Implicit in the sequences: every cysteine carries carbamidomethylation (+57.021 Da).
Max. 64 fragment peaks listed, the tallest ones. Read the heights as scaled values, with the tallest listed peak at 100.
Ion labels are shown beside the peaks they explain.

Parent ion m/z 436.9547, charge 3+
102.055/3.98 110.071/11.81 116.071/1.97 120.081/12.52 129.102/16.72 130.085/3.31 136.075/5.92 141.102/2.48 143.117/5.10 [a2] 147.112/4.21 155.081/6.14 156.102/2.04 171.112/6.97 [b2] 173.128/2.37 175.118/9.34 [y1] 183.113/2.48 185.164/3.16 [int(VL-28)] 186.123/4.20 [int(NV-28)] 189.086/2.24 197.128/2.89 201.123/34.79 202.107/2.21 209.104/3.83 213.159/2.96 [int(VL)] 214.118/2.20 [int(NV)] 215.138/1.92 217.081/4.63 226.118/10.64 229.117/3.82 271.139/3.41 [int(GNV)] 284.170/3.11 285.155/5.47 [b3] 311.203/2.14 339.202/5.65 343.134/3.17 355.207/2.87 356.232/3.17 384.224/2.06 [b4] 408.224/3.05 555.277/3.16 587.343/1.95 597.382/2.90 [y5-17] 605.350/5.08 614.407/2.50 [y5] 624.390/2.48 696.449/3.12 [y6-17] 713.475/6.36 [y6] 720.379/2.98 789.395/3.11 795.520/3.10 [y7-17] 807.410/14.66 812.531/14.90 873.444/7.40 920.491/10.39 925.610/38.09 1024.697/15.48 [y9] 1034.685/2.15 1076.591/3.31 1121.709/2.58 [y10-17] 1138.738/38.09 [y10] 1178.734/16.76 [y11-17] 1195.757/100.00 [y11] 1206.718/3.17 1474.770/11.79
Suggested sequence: LGNVLVVVLARR (99%)
Chemical formula: C59H109N19O14
Error: +1.6 ppm
Share of listed intensity explained: 45%
Cleavages seen: 7 of 11
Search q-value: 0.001
Order not shown by the fragments: L5-V6, V8-R11

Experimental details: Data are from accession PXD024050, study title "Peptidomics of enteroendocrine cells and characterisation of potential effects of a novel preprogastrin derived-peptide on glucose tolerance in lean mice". Sample origin: Mus musculus. Enzyme field: none; sample not digested. Spectra were acquired on Q Exactive.